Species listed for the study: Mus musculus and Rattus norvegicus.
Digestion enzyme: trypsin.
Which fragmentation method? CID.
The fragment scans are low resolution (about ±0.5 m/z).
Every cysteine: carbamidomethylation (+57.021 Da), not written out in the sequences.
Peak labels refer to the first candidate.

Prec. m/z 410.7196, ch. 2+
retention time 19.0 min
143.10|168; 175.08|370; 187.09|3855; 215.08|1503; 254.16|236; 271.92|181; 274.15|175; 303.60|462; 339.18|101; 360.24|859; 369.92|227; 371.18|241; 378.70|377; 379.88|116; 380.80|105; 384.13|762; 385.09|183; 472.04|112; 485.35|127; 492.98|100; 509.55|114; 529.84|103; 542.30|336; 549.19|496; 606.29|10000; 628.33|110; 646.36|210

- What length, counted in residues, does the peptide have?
  7 residues in total.

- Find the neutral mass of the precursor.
  Evaluating 2 × (m/z − 1.00728) gives 819.425 Da.

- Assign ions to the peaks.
  m/z 175.08: y1
m/z 274.15: y2
m/z 549.19: y4
m/z 606.29: y5
m/z 303.60: y5²⁺
m/z 360.24: y6²⁺
m/z 215.08: b2
m/z 646.36: b6
m/z 384.13: y3-H2O
m/z 254.16: b3-H2O
m/z 187.09: a2

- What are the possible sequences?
  TLGM[Oxidation]QVR
Conf.: 0.99

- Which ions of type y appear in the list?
  y1, y2, y4, y5 and y6.

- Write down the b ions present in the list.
  b2 and b6.